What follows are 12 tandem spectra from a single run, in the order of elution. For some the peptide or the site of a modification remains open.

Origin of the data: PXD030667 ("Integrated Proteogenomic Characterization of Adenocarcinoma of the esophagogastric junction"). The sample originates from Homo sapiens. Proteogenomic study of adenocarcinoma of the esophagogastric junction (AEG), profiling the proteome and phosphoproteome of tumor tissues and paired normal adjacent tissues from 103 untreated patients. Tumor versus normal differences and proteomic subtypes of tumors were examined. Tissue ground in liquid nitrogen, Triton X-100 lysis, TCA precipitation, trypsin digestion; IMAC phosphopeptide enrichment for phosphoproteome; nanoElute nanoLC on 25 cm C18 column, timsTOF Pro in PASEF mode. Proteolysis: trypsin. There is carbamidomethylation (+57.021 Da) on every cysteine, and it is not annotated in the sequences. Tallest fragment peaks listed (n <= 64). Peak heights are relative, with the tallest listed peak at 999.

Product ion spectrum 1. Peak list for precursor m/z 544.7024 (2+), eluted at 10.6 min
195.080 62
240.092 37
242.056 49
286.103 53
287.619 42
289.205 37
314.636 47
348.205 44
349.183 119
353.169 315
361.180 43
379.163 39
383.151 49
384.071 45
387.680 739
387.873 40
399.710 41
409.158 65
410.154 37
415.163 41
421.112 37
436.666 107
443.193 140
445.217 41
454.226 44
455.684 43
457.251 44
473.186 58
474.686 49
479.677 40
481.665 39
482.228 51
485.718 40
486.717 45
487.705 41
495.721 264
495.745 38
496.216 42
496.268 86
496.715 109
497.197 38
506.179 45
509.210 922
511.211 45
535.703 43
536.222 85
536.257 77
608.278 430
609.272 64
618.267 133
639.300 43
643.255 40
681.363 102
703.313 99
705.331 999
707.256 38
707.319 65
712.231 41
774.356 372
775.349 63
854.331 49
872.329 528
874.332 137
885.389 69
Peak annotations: 349.183 [y3 +SSR], 509.210 [y4 +C], 608.278 [y5 +V], 705.331 [y6 +P], 353.169 [y6^2], 872.329 [y7 +S[+79.9663]], 436.666 [y7^2], 774.356 [y7-98], 387.680 [y7-98^2], 286.103 [b3-98], 383.151 [b4-98], 495.721 [parent-98^2], 535.703 [parent-18^2]
Suggested sequence: SES[+79.9663]PVCSSR
ID confidence: 0.99
PTMs: phosphorylation on S3 | Share of listed intensity explained: 63% | Measured neutral mass: 1087.390 Da

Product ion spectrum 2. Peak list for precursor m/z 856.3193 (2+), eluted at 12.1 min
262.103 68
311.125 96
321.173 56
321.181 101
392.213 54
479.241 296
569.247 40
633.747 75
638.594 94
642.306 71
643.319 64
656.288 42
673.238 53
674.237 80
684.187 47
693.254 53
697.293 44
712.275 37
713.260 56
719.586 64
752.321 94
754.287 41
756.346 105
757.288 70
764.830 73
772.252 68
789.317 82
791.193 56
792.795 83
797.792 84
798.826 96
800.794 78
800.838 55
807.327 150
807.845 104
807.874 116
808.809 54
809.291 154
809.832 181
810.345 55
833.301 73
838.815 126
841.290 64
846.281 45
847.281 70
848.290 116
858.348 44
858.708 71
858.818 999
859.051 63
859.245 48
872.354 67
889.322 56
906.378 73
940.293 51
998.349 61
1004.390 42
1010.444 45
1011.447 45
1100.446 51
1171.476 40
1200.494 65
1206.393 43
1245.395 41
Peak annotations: 321.173 [y3 +SSK], 392.213 [y4 +A], 479.241 [y5 +S], 642.306 [y6 +Y], 756.346 [y7 +N], 1200.494 [y12], 684.187 [b7], 1010.444 [y10-18], 1011.447 [y10-17], 754.287 [y15-18^2], 673.238 [b8-98], 807.327 [parent-98^2]
Suggested sequence: EGSAS[+79.9663]GDSGQNYSASSK
ID confidence: 0.35
Runners-up: EGS[+79.9663]ASGDSGQNYSASSK (prob. 0.30); EGSASGDS[+79.9663]GQNYSASSK (prob. 0.30)
Measured neutral mass: 1710.624 Da

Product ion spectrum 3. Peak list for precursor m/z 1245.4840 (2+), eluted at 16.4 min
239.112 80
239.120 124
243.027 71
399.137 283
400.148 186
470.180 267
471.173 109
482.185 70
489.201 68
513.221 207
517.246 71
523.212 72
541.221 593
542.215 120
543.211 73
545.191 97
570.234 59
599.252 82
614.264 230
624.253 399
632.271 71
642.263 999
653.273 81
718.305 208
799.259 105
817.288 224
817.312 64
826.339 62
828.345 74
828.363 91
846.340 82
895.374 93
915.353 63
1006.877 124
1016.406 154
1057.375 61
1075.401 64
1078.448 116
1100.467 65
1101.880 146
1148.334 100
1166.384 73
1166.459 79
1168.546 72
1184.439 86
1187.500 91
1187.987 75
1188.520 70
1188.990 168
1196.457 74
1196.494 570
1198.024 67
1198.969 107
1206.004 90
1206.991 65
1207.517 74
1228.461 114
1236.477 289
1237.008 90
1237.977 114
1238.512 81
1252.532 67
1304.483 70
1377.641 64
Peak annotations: 915.353 [y8], 1016.406 [y9 +T], 239.112 [b2 +TH], 399.137 [b3 +C], 470.180 [b4 +A], 541.221 [b5 +A], 642.263 [b6 +T], 826.339 [b8 +PS], 517.246 [y5-98], 718.305 [y7-98], 799.259 [y7-17], 1228.461 [y11-18], 632.271 [y12-98^2], 523.212 [b5-18], 624.253 [b6-18], 895.374 [b9-18], 513.221 [a5], 1196.494 [parent-98^2], 1236.477 [parent-18^2]
Suggested sequence: THCAATPSSSEDTETVSNSS[+79.9663]EGR
ID confidence: 0.50
Runners-up: THCAATPSSSEDTETVSNS[+79.9663]SEGR (prob. 0.30); THCAATPSSSEDTETVS[+79.9663]NSSEGR (prob. 0.15)
Measured neutral mass: 2488.953 Da

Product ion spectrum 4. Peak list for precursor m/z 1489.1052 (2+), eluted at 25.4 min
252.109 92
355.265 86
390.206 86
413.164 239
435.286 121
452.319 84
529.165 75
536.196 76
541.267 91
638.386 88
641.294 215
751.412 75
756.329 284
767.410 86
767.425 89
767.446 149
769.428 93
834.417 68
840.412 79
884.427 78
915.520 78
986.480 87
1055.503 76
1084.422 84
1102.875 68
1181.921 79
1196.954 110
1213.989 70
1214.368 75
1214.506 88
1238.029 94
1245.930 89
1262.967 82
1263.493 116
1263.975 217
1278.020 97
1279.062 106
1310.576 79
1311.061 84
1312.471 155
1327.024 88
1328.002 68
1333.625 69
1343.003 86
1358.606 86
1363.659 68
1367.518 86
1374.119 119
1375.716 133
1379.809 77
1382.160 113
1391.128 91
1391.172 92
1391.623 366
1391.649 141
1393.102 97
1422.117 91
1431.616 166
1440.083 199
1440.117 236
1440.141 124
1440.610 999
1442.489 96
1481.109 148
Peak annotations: 641.294 [y5], 756.329 [y6 +D], 884.427 [y7 +K], 1358.606 [y11], 355.265 [b3 +LLK], 452.319 [b4 +P], 638.386 [b6 +GE], 767.425 [b7 +E], 1262.967 [y21-98^2], 1327.024 [y22-98^2], 1367.518 [y22-17^2], 1440.117 [parent-98^2]
Suggested sequence: LLKPGEEPS[+79.9663]EYT[+79.9663]DEEDTKDHNKQD
ID confidence: 0.20
Runners-up: LLKPGEEPSEYT[+79.9663]DEEDT[+79.9663]KDHNKQD (prob. 0.15); LLKPGEEPS[+79.9663]EYTDEEDT[+79.9663]KDHNKQD (prob. 0.15); LLKPGEEPS[+79.9663]EY[+79.9663]TDEEDTKDHNKQD (prob. 0.15)
Measured neutral mass: 2976.196 Da

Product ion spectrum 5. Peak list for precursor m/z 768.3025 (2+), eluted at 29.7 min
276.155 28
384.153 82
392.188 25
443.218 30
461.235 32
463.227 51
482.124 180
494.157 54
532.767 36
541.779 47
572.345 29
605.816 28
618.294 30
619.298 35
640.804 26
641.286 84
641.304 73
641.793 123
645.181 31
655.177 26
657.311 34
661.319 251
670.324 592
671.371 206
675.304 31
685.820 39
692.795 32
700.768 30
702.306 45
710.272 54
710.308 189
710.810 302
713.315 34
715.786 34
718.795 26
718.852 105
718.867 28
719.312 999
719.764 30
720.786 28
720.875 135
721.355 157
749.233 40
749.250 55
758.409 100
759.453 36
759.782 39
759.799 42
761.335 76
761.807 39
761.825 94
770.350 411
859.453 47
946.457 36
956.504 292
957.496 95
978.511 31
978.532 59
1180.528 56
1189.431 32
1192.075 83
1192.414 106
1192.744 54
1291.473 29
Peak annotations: 276.155 [y2 +EK], 461.235 [y4 +NA], 671.371 [y6 +PL], 758.409 [y7 +S], 859.453 [y8 +T], 956.504 [y9 +P], 1180.528 [y11 +GS[+79.9663]], 641.286 [y12^2 +T], 1189.431 [b11], 443.218 [y4-18], 541.779 [y11-98^2], 482.124 [b5-98], 719.312 [parent-98^2], 759.799 [parent-17^2], 641.793 [y12^2 13C]
Suggested sequence: S[+79.9663]STGS[+79.9663]PTSPLNAEK
ID confidence: 0.75
Runners-up: SS[+79.9663]TGS[+79.9663]PTSPLNAEK (prob. 0.20)
Measured neutral mass: 1534.590 Da

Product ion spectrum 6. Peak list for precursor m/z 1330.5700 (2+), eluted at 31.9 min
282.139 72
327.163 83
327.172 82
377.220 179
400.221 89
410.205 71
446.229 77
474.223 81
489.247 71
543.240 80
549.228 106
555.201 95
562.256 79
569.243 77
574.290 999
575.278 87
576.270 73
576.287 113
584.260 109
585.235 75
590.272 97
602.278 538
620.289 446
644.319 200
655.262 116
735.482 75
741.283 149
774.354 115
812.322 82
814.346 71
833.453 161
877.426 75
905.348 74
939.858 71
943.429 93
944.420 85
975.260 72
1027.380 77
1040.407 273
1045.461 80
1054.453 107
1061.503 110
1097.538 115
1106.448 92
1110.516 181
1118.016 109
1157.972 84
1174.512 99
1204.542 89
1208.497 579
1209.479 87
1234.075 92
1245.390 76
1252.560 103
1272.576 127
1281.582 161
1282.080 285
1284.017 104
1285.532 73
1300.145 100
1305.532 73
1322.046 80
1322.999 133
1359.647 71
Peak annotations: 574.290 [y5], 741.283 [y6 +S[+79.9663]], 1040.407 [y9 +PSD], 1208.497 [y11 +PA], 655.262 [y12^2 +T], 446.229 [b4], 620.289 [b6 +SS], 774.354 [b8 +PG], 1204.542 [b12], 1110.516 [y11-98], 327.163 [b3-18], 602.278 [b6-18], 1281.582 [parent-98^2], 1322.046 [parent-17^2], 1282.080 [parent-98^2 13C]
Suggested sequence: SKETSSPGTDDVFTPAPSDS[+79.9663]PSSQR
ID confidence: 0.85
PTMs: phosphorylation on S20 | Share of listed intensity explained: 48% | Measured neutral mass: 2659.125 Da

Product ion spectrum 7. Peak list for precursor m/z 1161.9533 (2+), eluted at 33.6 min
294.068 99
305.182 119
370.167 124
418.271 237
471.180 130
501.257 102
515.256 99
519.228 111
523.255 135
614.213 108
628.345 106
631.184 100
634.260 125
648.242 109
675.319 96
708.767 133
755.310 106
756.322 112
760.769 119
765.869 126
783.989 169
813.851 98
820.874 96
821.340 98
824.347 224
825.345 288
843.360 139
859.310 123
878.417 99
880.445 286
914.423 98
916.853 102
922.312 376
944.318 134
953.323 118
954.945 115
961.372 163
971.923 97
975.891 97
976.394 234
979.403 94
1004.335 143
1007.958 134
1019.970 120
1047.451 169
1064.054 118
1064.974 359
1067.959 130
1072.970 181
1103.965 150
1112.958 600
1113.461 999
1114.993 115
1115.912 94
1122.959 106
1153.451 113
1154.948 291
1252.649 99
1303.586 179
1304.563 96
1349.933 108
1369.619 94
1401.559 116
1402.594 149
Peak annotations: 305.182 [y3 +TGK], 418.271 [y4 +L], 880.445 [y8], 1047.451 [y9 +S[+79.9663]], 1401.559 [y12 +PPC], 975.891 [y16^2], 953.323 [b16^2], 1303.586 [y12-98], 813.851 [y14-98^2], 824.347 [b8-98], 944.318 [b16-18^2], 1112.958 [parent-98^2], 1153.451 [parent-17^2], 1113.461 [parent-98^2 13C]
Suggested sequence: DGEAPERS[+79.9663]PPCS[+79.9663]PSYDLTGK
ID confidence: 0.85
PTMs: phosphorylation on S8 and phosphorylation on S12 | Share of listed intensity explained: 34% | Measured neutral mass: 2321.892 Da

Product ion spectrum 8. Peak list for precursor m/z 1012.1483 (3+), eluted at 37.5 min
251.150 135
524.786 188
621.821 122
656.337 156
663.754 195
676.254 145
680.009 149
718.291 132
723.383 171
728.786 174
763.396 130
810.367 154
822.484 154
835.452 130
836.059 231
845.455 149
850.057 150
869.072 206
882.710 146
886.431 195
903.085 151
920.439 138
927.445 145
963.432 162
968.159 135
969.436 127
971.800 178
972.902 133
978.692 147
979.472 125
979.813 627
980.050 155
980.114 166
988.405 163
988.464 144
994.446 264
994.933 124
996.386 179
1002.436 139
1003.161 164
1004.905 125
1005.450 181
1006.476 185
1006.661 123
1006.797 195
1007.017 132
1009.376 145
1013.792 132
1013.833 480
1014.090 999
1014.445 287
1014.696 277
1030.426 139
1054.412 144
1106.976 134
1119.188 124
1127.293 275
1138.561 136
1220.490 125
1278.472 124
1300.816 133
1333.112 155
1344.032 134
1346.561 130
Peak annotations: 822.484 [y7], 524.786 [y9^2 +PE], 988.464 [y27^3], 1106.976 [b21^2], 621.821 [y11-17^2], 835.452 [y15-98^2], 979.472 [parent-98^3], 1006.476 [parent-17^3]
Suggested sequence: ASLGTGTAS[+79.9663]PRTSLEVS[+79.9663]PNPEPPEKPVR
ID confidence: 0.10
Runners-up: AS[+79.9663]LGTGTASPRTSLEVS[+79.9663]PNPEPPEKPVR (prob. 0.10); AS[+79.9663]LGTGTAS[+79.9663]PRTSLEVSPNPEPPEKPVR (prob. 0.05)
Measured neutral mass: 3033.423 Da

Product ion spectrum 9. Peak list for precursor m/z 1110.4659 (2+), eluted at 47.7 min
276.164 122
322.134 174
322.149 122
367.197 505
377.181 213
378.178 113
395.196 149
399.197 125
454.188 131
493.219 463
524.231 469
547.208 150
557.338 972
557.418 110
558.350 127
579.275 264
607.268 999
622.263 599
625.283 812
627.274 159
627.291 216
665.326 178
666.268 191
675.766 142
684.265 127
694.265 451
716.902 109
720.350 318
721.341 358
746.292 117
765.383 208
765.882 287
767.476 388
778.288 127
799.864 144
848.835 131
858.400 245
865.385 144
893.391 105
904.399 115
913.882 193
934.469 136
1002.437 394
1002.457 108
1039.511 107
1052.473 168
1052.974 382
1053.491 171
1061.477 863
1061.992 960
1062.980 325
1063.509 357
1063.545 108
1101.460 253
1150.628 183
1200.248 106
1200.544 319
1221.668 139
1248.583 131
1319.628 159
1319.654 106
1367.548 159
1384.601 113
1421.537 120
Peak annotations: 493.219 [y3 +WCK], 622.263 [y4 +E], 721.341 [y5 +V], 858.400 [y6 +H], 1002.437 [y8 +GS], 1200.544 [y10 +PT], 1367.548 [y11 +S[+79.9663]], 684.265 [y11^2], 395.196 [b4], 524.231 [b5 +E], 625.283 [b6 +T], 675.766 [y11-17^2], 1384.601 [y12-98], 799.864 [y14-98^2], 377.181 [b4-18], 607.268 [b6-18], 720.350 [b7-18], 367.197 [a4], 1061.477 [parent-98^2], 1101.460 [parent-18^2]
Suggested sequence: [-17.0265]-QPSVETLDS[+79.9663]PTGSHVEWCK
ID confidence: 0.98
PTMs: cyclisation to pyroglutamate on the N-terminus and phosphorylation on S9 | Share of listed intensity explained: 45% | Measured neutral mass: 2218.917 Da

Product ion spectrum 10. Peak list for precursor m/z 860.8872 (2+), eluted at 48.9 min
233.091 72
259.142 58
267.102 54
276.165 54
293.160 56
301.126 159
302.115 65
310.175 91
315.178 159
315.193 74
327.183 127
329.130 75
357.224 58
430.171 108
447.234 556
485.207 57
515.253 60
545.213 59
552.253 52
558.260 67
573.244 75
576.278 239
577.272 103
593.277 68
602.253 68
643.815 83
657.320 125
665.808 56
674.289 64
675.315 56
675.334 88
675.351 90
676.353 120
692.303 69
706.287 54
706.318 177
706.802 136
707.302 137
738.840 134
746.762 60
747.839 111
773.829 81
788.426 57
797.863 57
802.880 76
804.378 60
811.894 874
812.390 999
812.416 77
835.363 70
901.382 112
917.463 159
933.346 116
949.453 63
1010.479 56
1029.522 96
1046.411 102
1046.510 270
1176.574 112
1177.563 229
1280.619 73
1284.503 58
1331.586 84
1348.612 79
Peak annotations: 310.175 [y2 +YK], 447.234 [y3 +H], 576.278 [y4 +E], 675.351 [y5 +V], 788.426 [y6 +L], 917.463 [y7 +E], 1046.510 [y8 +E], 1177.563 [y9 +M], 933.346 [b7], 1046.411 [b8 +L], 573.244 [b9^2 +V], 558.260 [y4-18], 515.253 [y8-17^2], 747.839 [y12-98^2], 259.142 [b2-17], 577.272 [b5-98], 706.318 [b6-98], 835.363 [b7-98], 1176.574 [b10-98], 657.320 [b11-98^2], 738.840 [b12-98^2], 811.894 [parent-98^2], 301.126 [int HY], 430.171 [int EHY], 812.390 [parent-98^2 13C]
Suggested sequence: KFS[+79.9663]TMEELVEHYK
ID confidence: 0.65
Runners-up: KFST[+79.9663]MEELVEHYK (prob. 0.35)
Measured neutral mass: 1719.760 Da

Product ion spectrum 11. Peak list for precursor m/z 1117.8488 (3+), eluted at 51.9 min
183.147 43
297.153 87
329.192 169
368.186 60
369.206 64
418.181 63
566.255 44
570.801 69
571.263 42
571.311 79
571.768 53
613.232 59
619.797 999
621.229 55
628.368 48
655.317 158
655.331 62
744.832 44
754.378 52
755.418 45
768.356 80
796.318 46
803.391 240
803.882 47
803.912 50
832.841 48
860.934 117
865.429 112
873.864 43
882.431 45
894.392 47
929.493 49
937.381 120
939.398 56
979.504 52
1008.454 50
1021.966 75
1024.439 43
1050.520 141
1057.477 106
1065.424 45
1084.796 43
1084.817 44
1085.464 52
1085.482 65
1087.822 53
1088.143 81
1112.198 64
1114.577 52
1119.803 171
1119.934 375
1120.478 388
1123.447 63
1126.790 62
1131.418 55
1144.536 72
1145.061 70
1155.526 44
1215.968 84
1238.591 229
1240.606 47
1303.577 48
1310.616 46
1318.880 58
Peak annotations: 329.192 [y3 +PGR], 1238.591 [y12], 619.797 [y12^2], 655.317 [y13^2 +A], 803.391 [y16^2 +PQA], 937.381 [b9], 297.153 [int AQP], 613.232 [int PPPPGS[+79.9663]]
Suggested sequence: TVCGS[+79.9663]PLAAQPSPSAELPQAAPPPPGS[+79.9663]PSLPGR
ID confidence: 0.50
Runners-up: TVCGS[+79.9663]PLAAQPSPSAELPQAAPPPPGSPS[+79.9663]LPGR (prob. 0.20); T[+79.9663]VCGSPLAAQPSPSAELPQAAPPPPGS[+79.9663]PSLPGR (prob. 0.10); T[+79.9663]VCGSPLAAQPSPSAELPQAAPPPPGSPS[+79.9663]LPGR (prob. 0.05)
Measured neutral mass: 3350.525 Da

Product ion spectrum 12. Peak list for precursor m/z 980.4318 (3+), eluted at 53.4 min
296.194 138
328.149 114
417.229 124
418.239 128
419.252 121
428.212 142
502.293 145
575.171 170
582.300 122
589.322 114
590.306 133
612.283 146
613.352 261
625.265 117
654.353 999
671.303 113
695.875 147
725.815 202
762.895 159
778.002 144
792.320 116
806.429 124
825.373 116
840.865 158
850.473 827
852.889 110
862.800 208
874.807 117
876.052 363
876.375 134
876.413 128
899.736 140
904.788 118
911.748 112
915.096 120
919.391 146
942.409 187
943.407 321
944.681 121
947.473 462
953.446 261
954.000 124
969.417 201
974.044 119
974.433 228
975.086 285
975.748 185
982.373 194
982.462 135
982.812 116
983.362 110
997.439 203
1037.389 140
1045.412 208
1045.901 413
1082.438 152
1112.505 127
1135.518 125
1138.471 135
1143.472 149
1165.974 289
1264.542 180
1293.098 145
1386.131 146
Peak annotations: 654.353 [y6], 850.473 [y8 +PV], 590.306 [y11^2 +SNQ], 762.895 [y14^2 +PTF], 575.171 [b4], 417.229 [y8-17^2], 671.303 [b6-98], 974.433 [parent-18^3]
Suggested sequence: TYET[+79.9663]PPPS[+79.9663]PGLDPTFSNQPVPPDAVR
ID confidence: 0.45
Runners-up: T[+79.9663]YETPPPS[+79.9663]PGLDPTFSNQPVPPDAVR (prob. 0.20); TYET[+79.9663]PPPSPGLDPTFS[+79.9663]NQPVPPDAVR (prob. 0.10)
Measured neutral mass: 2938.274 Da